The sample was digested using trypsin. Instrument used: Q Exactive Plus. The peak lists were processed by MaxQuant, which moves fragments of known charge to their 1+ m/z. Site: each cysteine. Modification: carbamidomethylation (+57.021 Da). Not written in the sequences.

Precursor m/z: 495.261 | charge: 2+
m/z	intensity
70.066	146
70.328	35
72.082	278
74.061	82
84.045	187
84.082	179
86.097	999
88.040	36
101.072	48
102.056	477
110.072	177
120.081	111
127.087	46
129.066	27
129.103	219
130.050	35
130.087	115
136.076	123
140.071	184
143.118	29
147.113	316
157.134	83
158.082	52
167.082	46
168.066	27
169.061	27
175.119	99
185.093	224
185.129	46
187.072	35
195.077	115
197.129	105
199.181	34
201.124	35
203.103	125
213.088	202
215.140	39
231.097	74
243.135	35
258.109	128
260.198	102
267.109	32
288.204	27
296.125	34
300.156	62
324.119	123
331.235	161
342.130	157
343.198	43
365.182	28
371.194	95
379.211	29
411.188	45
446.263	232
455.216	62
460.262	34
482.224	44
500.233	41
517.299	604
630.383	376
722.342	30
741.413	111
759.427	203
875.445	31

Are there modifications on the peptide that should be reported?
No reportable modification.

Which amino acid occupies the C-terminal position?
Lysine (K)

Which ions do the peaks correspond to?
147.11 [y1] | 260.20 [y2] | 331.24 [y3] | 446.26 [y4] | 517.30 [y5] | 630.38 [y6] | 759.43 [y7] | 231.10 [b2] | 129.10 [y1-H2O] | 130.09 [y1-NH3] | 741.41 [y7-H2O] | 213.09 [b2-H2O] | 342.13 [b3-H2O] | 455.22 [b4-H2O] | 102.06 [a1] | 203.10 [a2] | 157.13 [internal LA-CO] | 185.13 [internal LA] | 187.07 [internal AD] | 215.14 [internal EL-CO] | 243.14 [internal EL] | 258.11 [internal ADA] | 300.16 [internal LAD] | 371.19 [internal LADA] | 74.06 [imm. T] | 84.05 [imm. E-H2O] | 84.08 [imm. K-NH3] | 86.10 [imm. L/I] | 88.04 [imm. D]

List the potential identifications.
ETELADAIK (prob. 0.99)

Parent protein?
Glucose-6-phosphate isomerase (pgi, A0A0M9IGD9), residues 72 to 80.

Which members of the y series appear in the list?
y1, y2, y3, y4, y5, y6 and y7.

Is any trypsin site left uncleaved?
Missed sites: 0.

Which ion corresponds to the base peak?
The peak at m/z 86.097 is imm. L/I: the immonium ion of leucine or isoleucine.